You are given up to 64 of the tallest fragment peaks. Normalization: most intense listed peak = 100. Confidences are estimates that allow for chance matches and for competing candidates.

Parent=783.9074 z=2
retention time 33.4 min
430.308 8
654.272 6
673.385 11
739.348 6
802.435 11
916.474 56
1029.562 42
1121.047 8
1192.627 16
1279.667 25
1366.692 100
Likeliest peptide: TVSSYLNEENALVK (99%)
Mods: none
Elemental formula: C68H111N17O25
Calculated mass: 1565.7937 Da
Precursor error: +4.2 ppm
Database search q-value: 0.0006
Precursor neutral mass: 1565.800 Da
Peak labels: 430.31 y4; 673.39 y6; 802.44 y7; 916.47 y8; 1029.56 y9; 1192.63 y10; 1279.67 y11; 1366.69 y12

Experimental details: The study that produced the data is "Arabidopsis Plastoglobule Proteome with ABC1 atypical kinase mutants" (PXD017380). Sample source (organism): Arabidopsis thaliana. Proteins were digested with trypsin. Source instrument: Q Exactive.